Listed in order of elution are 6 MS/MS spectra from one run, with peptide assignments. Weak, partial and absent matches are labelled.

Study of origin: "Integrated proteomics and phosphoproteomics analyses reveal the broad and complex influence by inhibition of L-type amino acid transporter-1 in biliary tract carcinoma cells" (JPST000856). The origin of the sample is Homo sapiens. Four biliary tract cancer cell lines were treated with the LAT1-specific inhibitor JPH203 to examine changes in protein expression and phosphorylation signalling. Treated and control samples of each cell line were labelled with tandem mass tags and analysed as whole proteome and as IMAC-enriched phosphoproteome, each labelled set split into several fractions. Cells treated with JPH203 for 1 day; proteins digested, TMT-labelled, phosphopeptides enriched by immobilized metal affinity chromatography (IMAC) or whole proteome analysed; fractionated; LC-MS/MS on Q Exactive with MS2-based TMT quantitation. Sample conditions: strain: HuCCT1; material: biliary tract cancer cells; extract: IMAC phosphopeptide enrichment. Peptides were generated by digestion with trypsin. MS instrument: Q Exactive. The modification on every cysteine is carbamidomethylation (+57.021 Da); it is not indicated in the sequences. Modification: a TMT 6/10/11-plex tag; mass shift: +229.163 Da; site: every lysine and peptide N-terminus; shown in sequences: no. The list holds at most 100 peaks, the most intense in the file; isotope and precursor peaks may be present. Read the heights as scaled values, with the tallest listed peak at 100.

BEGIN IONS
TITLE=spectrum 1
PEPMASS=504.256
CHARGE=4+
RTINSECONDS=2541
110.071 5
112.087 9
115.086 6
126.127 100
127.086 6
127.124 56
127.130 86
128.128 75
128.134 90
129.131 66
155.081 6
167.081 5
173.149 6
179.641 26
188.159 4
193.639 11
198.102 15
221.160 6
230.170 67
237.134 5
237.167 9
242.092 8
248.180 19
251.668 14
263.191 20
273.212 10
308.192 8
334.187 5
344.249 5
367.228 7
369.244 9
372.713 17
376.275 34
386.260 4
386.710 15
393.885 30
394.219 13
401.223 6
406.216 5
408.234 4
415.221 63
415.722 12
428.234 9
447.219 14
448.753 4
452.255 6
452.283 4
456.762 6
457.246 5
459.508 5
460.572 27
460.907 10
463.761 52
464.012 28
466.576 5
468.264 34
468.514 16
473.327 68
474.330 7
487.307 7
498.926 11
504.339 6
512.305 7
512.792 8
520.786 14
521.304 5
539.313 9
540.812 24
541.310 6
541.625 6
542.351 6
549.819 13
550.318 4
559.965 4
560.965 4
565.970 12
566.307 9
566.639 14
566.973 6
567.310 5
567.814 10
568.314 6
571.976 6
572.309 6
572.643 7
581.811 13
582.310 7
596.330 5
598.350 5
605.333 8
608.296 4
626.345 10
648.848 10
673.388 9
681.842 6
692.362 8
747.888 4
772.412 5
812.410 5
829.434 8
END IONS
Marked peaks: y1 +K at 376.275, y2 +P at 473.327, y2^2+ at 237.167, b1^2+ +R at 193.639, b6^2+ at 447.219, b9^3+ +PPR at 415.221, y3-98 at 542.351, y4-98 at 673.388, y7-98^2+ at 512.305, y8-98^2+ at 540.812, y9-98^2+ at 605.333, y10-98^2+ at 648.848, y11-98^2+ at 692.362, b5-64 at 772.412, b6-64 at 829.434, internal-GPPR at 408.234, imm R-17 at 112.087, cleaved tag at 230.170, reporter at 126.127, reporter at 127.124, reporter at 127.130, reporter at 128.128, reporter at 128.134, reporter at 129.131, y2 isotope at 474.330, y8-98^2+ isotope at 541.310
Candidate: RM(+15.99)SSEGPPRMS(+79.97)PK
How sure: highly likely, 95%

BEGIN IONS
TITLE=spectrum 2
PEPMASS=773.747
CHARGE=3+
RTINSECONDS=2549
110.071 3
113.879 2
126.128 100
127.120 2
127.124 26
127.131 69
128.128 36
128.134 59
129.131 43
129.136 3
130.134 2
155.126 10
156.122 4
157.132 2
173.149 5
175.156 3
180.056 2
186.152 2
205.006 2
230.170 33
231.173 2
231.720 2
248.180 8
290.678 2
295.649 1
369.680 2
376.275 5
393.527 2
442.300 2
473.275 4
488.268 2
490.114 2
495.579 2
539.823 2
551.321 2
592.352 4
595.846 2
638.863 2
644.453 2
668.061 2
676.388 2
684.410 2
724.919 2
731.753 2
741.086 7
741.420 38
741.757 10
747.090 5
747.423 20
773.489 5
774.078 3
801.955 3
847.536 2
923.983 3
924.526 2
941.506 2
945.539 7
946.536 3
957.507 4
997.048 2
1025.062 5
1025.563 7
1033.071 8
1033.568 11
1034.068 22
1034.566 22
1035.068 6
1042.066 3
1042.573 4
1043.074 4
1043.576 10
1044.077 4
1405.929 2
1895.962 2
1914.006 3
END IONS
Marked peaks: y1 +K at 376.275, y3 +SE at 592.352, y5^2+ +KE at 539.823, b2 +GK at 644.453, b5 +EGD at 945.539, b5^2+ at 473.275, y7-98^2+ at 638.863, precursor-98^3+ at 741.086, cleaved tag at 230.170, reporter at 126.128, reporter at 127.120, reporter at 127.124, reporter at 127.131, reporter at 128.128, reporter at 128.134, reporter at 129.131, reporter at 129.136, reporter at 130.134, cleaved tag isotope at 231.173, b5 isotope at 946.536
Candidate: GKEGDS(+79.97)EKESEK
How sure: highly likely, 90%

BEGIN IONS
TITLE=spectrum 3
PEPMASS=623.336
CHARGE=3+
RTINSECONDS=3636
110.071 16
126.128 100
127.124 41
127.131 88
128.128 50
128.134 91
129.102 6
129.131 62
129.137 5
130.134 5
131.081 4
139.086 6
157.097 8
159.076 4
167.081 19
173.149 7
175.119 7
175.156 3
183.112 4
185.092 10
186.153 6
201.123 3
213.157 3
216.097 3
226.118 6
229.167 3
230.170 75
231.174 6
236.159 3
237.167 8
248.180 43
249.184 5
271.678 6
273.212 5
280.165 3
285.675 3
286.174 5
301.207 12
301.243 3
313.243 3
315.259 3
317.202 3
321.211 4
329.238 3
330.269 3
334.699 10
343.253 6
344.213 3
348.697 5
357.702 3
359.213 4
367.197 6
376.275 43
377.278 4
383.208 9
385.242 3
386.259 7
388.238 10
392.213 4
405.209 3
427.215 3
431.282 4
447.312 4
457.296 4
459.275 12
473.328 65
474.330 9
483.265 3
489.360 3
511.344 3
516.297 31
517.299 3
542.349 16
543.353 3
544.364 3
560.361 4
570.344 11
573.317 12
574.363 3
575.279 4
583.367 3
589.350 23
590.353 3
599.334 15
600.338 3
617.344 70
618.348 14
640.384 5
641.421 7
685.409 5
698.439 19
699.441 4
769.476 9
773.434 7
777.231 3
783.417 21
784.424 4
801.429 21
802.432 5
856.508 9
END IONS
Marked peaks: y1 +K at 376.275, y2 +P at 473.328, y2^2+ at 237.167, b1 +A at 301.207, b2 +S at 388.238, b3 +A at 459.275, b4 +G at 516.297, b5 +T at 617.344, b7 +PS at 801.429, y3-98 at 542.349, y3-98^2+ at 271.678, y4-98 at 641.421, y4-98^2+ at 321.211, y5-98 at 698.439, y6-98 at 769.476, y6-98^2+ at 385.242, y7-98 at 856.508, b5-18 at 599.334, b7-18 at 783.417, a1 at 273.212, a3 at 431.282, a5 at 589.350, a7 at 773.434, internal-GV-28 at 129.102, internal-SA-28 at 131.081, internal-GV at 157.097, internal-SA at 159.076, internal-PS-18 at 167.081, internal-SL-18 at 183.112, internal-PS at 185.092, internal-SL at 201.123, internal-SAG at 216.097, cleaved tag at 230.170, reporter at 126.128, reporter at 127.124, reporter at 127.131, reporter at 128.128, reporter at 128.134, reporter at 129.131, reporter at 129.137, reporter at 130.134, cleaved tag isotope at 231.174, y1 isotope at 377.278, y2 isotope at 474.330, b4 isotope at 517.299, y3-98 isotope at 543.353, a5 isotope at 590.353, b5-18 isotope at 600.338, b5 isotope at 618.348, y5-98 isotope at 699.441, b7-18 isotope at 784.424, b7 isotope at 802.432
Candidate: ASAGTPSLSAGVS(+79.97)PK
How sure: almost certain, 99%

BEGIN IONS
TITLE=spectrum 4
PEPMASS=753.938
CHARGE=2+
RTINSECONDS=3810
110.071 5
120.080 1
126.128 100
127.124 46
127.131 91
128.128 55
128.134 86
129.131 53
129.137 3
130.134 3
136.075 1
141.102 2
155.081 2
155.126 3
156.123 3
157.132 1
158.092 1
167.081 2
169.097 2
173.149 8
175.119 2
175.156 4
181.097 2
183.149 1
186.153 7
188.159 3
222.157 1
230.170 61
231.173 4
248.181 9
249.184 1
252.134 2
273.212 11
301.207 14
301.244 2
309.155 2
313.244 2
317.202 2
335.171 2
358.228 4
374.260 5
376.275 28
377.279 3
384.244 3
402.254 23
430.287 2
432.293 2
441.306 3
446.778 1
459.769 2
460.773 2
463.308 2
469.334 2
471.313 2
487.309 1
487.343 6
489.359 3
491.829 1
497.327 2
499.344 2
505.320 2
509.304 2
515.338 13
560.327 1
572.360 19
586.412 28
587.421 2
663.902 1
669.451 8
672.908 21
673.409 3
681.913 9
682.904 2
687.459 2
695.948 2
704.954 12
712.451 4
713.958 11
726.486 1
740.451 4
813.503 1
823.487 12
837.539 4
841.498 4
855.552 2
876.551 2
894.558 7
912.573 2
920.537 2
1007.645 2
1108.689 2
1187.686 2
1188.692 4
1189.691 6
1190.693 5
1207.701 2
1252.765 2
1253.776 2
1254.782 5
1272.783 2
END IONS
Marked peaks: y1 +K at 376.275, y2 +L at 489.359, y3 +P at 586.412, b1 +A at 301.207, b2 +T at 402.254, b3 +L at 515.338, b4 +G at 572.360, b6 +PA at 740.451, y4-98 at 669.451, y6-98 at 837.539, y7-98 at 894.558, y8-98 at 1007.645, y9-98 at 1108.689, b2-18 at 384.244, b3-18 at 497.327, b7-98 at 823.487, b8-98 at 920.537, a1 at 273.212, a2 at 374.260, a3 at 487.343, a6 at 712.451, precursor-98^2+ at 704.954, internal-PA-28 at 141.102, internal-GP at 155.081, internal-PA at 169.097, cleaved tag at 230.170, reporter at 126.128, reporter at 127.124, reporter at 127.131, reporter at 128.128, reporter at 128.134, reporter at 129.131, reporter at 129.137, reporter at 130.134, cleaved tag isotope at 231.173, y1 isotope at 377.279, y3 isotope at 587.421
Candidate: ATLGPAT(+79.97)PLK
How sure: almost certain, 99%

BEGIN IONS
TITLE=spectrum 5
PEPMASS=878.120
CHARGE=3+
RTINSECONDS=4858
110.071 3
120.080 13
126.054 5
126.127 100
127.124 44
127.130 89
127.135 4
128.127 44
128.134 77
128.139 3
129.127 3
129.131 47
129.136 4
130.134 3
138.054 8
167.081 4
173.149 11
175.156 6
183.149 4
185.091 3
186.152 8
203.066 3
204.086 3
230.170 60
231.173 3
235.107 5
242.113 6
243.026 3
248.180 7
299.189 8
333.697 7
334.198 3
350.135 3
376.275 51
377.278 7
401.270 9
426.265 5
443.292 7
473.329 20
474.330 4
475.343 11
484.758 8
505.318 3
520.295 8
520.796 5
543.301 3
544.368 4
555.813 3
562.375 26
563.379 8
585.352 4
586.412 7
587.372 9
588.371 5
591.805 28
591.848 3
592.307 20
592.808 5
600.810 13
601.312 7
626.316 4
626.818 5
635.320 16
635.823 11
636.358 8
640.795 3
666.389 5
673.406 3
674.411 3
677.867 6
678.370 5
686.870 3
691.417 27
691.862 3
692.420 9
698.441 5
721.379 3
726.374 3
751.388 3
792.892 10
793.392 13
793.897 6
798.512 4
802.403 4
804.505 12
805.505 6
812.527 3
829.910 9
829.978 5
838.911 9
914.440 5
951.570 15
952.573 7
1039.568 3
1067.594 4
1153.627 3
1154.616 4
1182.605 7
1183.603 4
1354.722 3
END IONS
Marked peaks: y1 +K at 376.275, y2 +V at 475.343, y3 +S at 562.375, y4 +E at 691.417, y5 +I at 804.505, y6 +F at 951.570, b2 +GR at 443.292, b4^2+ +PG at 299.189, b11^2+ at 640.795, y3-18 at 544.368, y4-18 at 673.406, b2-17 at 426.265, b5-98 at 666.389, b5-98^2+ at 333.697, b9-98^2+ at 484.758, b11-98 at 1182.605, b11-98^2+ at 591.805, b12-98^2+ at 635.320, b13-98^2+ at 691.862, imm F at 120.080, cleaved tag at 230.170, reporter at 126.127, reporter at 127.124, reporter at 127.130, reporter at 127.135, reporter at 128.127, reporter at 128.134, reporter at 128.139, reporter at 129.127, reporter at 129.131, reporter at 129.136, reporter at 130.134, cleaved tag isotope at 231.173, b5-98^2+ isotope at 334.198, y1 isotope at 377.278, y3 isotope at 563.379, b11-98^2+ isotope at 592.307, b11-98^2+ 2nd isotope at 592.808, b12-98^2+ isotope at 635.823, y4 isotope at 692.420, y5 isotope at 805.505, y6 isotope at 952.573, b11-98 isotope at 1183.603
Candidate: GRPGS(+79.97)GTSGVDSLSNFIESVK
How sure: more likely than not, 80%
Close rivals: GRPGSGTS(+79.97)GVDSLSNFIESVK (less likely, 15%); GRPGSGT(+79.97)SGVDSLSNFIESVK (less likely, 5%)
The fragments leave the site open.

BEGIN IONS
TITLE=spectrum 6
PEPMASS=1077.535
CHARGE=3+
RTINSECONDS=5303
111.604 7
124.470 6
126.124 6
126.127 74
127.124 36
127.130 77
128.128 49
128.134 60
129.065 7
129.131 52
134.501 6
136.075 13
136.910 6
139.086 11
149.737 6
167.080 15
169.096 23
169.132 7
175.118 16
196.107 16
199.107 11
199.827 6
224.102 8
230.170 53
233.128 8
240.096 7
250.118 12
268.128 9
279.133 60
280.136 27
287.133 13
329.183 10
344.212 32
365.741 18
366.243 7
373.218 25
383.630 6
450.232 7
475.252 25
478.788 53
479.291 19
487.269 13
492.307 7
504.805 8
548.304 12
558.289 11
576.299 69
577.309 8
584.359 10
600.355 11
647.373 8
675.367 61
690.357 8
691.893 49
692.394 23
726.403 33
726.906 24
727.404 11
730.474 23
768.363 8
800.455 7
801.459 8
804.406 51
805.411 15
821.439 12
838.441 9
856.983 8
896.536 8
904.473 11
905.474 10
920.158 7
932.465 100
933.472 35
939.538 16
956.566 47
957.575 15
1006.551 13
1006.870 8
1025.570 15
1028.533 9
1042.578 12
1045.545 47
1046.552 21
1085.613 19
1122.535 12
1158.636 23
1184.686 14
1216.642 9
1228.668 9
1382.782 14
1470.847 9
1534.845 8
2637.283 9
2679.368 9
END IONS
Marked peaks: y1 +R at 175.118, y3 +PT at 373.218, y4 +K at 730.474, y4^2+ at 365.741, y6 +PE at 956.566, y6^2+ at 478.788, y7 +E at 1085.613, y8 +V at 1184.686, y10 +PT at 1382.782, y10^2+ at 691.893, b1 +N at 344.212, b2 +M at 475.252, b3 +T at 576.299, b4 +V at 675.367, b5 +E at 804.406, b6 +Q at 932.465, b7 +L at 1045.545, b8 +L at 1158.636, y6-17 at 939.538, y11-98^2+ at 726.403, y21-18 at 2637.283, b3-18 at 558.289, b7-17 at 1028.533, a3 at 548.304, a4 at 647.373, a6 at 904.473, internal-PT at 199.107, internal-PEK at 584.359, cleaved tag at 230.170, reporter at 126.124, reporter at 126.127, reporter at 127.124, reporter at 127.130, reporter at 128.128, reporter at 128.134, reporter at 129.131, y4^2+ isotope at 366.243, y6^2+ isotope at 479.291, y10^2+ isotope at 692.394, y11-98^2+ isotope at 726.906, y11-98^2+ 2nd isotope at 727.404, b5 isotope at 805.411, a6 isotope at 905.474, b6 isotope at 933.472, y6 isotope at 957.575, b7 isotope at 1046.552
Candidate: NMTVEQLLTGS(+79.97)PTS(+79.97)PTVEPEKPTR
How sure: more likely than not, 65%
Close rivals: NMTVEQLLTGSPT(+79.97)S(+79.97)PTVEPEKPTR (less likely, 25%); NMTVEQLLT(+79.97)GSPTS(+79.97)PTVEPEKPTR (less likely, 10%)
The fragments leave the site open.